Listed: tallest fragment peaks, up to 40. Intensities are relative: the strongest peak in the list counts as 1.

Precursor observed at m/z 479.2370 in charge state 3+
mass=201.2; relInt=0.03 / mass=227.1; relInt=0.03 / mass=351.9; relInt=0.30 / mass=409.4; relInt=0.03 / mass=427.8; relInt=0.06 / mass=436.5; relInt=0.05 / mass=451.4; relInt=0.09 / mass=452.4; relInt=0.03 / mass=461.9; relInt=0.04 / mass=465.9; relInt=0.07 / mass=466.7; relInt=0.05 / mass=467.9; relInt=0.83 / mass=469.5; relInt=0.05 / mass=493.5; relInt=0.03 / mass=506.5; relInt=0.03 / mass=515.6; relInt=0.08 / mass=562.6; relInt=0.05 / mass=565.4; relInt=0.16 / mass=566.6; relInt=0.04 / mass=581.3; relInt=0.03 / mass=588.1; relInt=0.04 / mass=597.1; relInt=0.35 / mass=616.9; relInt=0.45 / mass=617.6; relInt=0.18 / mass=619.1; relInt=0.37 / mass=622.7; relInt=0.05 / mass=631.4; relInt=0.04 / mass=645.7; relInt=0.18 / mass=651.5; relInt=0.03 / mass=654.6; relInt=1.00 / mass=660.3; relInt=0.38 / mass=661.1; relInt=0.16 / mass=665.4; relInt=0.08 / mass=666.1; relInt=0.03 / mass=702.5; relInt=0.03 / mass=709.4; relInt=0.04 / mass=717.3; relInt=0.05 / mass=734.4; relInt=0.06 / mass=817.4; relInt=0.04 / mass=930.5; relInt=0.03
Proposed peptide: KDYVLDHNFER
Assignment confidence: confident, 99%
Chemical formula: C64H94N18O20 | Calculated monoisotopic mass: 1434.6892 Da | Intensity explained: 46% | Cleavages seen: 9 of 10 | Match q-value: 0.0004 | Protein: NADH dehydrogenase [ubiquinone] 1 beta subcomplex subunit 4 (A0A8W8J6W2) | Position in protein: 46-56 | Species: Magallana gigas | Order taken from the database: F9-E10
Assignments: y10 2+ at 654.6, y9 2+ at 597.1, y5 2+ at 351.9, y10-H2O 2+ or y10-NH3 2+ at 645.7, y4 at 565.4, y3 at 451.4, y8 2+ at 515.6, y7 2+ at 465.9, b6 at 734.4, b7 2+ at 436.5, b10 2+ at 631.4, y6 at 817.4, y6 2+ at 409.4, y7 at 930.5, y5 at 702.5, b8 2+ at 493.5, b2-NH3 at 227.1, y3 iso1 at 452.4

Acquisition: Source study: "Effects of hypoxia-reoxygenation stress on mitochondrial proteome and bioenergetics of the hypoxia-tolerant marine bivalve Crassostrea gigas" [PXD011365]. This one is from Magallana gigas. Conditions of this sample: material: gill mitochondria. The sample was digested using trypsin. Dissociation method: CID. Expect fragment mass errors of up to 0.5 m/z.